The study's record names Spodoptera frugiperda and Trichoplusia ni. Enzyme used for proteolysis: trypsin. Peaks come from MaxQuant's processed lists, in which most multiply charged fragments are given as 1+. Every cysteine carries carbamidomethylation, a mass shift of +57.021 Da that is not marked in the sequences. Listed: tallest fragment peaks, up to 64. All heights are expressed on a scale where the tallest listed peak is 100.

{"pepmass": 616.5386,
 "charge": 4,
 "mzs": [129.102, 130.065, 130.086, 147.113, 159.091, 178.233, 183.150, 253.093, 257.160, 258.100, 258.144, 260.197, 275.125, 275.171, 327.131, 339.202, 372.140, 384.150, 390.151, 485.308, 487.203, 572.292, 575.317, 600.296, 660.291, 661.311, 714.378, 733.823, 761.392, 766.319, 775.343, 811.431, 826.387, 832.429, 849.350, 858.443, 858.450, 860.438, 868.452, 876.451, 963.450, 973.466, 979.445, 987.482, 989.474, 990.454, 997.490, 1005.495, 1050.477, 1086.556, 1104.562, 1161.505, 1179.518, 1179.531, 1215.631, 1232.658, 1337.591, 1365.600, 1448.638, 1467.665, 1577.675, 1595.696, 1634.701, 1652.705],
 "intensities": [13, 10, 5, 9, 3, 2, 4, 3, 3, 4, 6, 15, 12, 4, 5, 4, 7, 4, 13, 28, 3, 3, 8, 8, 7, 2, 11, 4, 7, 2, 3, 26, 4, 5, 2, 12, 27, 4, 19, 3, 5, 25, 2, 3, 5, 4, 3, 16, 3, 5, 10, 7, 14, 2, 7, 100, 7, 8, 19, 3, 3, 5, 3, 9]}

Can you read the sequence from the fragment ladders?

Since the precursor at m/z 616.5386 has charge 4+, its neutral mass is 2462.125 Da.

y ions in order from the C-terminus, measured from water plus a proton (19.018):
y1 147.113: +128.095 = K
y2 275.171: +128.058 = Q
y4 485.308: +210.137 = a mass that would fit L/I + P
y6 714.378: +229.070 = a mass that would fit D + N
y7 811.431: +97.053 = P
y8 868.452: +57.021 = G
y9 997.490: +129.038 = E
Delta mass, final y ion to intact peptide (MH+): 1465.64 = an open gap

b ions: N-terminus first, starting mass one proton (1.007):
b2 275.125: +274.118 = perhaps H + H
b3 390.151: +115.026 = D
b4 487.203: +97.052 = P
b5 600.296: +113.093 = L/I
b7 826.387: +226.091 = a mass that would fit E + P
b8 963.450: +137.063 = H
b9 1050.477: +87.027 = S
b10 1179.518: +129.041 = E
b11 1365.600: +186.082 = W
b13 1595.696: +230.096 = a mass that would fit E + T, or M + V
b14 1652.705: +57.009 = G

The complement of y 997.490 lies 101.05 from b 1365.600: T

Putting the steps together: <gap 274.118>DPL<gap 226.091>HSEWTEGP<gap 229.070><gap 210.137>QK. This is not a full sequence. L = Leu or Ile.

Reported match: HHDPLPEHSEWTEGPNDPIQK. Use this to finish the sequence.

Gap 274.118 -> HH (274.118)
Gap 226.091 -> PE (226.095)
Gap 229.070 -> ND (229.070)
Gap 210.137 -> PI (210.137)
Total: 2462.125 Da calculated, 2462.125 Da from the precursor.

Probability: 99%
Fragment assignments:
- y4, 485.308
- y7, 811.431
- y8, 868.452
- b12-H2O, 1448.638
- b10, 1179.518
- b3, 390.151
- y1-H2O, 129.102
- b2, 275.125
- y6, 714.378
- y1, 147.113
- b14, 1652.705
- b5, 600.296
- b11, 1365.600
- b3-H2O, 372.140
- b17+++, 660.291
- b10-H2O, 1161.505
- y2-NH3, 258.144
- internal PND, 327.131
- b13, 1595.696
- y1-NH3, 130.086
- b8, 963.450
- y2, 275.171
- internal PIQ, 339.202
- internal GPND, 384.150
- b7, 826.387
- b12++, 733.823
- a5, 572.292
- internal HD, 253.093
- b9, 1050.477
- b14-H2O, 1634.701
- y2-H2O, 257.160
- b4, 487.203
- y9, 997.490
- b13-H2O, 1577.675
- imm(W), 159.091
- internal PEHSEW, 766.319